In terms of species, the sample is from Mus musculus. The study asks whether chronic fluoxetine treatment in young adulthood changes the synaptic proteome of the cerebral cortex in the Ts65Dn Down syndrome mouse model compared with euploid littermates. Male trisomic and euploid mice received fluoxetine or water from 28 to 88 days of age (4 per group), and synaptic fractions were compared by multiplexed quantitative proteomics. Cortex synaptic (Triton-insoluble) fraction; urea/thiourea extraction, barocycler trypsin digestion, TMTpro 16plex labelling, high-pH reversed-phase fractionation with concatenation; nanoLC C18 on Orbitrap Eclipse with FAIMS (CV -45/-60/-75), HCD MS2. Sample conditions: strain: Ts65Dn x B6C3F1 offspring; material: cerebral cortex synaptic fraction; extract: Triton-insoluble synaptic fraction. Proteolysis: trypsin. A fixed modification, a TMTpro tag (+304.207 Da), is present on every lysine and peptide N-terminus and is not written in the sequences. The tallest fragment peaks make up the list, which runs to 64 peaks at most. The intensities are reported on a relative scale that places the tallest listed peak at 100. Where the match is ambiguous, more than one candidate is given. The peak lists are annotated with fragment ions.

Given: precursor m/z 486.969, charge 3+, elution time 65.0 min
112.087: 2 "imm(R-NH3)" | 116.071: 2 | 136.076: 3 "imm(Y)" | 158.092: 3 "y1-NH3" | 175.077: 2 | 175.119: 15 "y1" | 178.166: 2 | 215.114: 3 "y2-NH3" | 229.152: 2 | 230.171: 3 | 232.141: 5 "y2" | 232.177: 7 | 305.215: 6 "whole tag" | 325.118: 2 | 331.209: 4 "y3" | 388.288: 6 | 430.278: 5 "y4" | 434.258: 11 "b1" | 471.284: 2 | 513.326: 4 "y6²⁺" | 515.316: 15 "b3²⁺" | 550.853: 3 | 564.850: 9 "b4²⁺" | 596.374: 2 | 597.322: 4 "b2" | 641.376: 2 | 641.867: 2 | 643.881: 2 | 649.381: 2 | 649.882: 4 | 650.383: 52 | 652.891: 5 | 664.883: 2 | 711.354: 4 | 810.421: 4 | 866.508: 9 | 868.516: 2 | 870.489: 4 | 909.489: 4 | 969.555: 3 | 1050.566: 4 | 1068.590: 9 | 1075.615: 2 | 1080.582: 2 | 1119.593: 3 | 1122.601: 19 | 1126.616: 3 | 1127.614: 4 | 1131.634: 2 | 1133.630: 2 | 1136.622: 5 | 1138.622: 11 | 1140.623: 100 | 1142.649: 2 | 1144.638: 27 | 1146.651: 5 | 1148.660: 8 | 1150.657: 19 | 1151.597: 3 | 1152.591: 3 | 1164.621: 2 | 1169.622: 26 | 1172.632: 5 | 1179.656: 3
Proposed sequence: EYKVVGR
Conf.: 0.99
Could also be: nothing close
PTMs: only the fixed ones
Molecular formula: C54[13C]14H113N13[15N]4O17
Calculated monoisotopic mass: 1457.8851 Da
Matched intensity: 18%
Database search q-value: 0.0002
Protein: Large ribosomal subunit protein eL20 (Rpl18a, P62717)
Protein positions: 9-15
Species: Mus musculus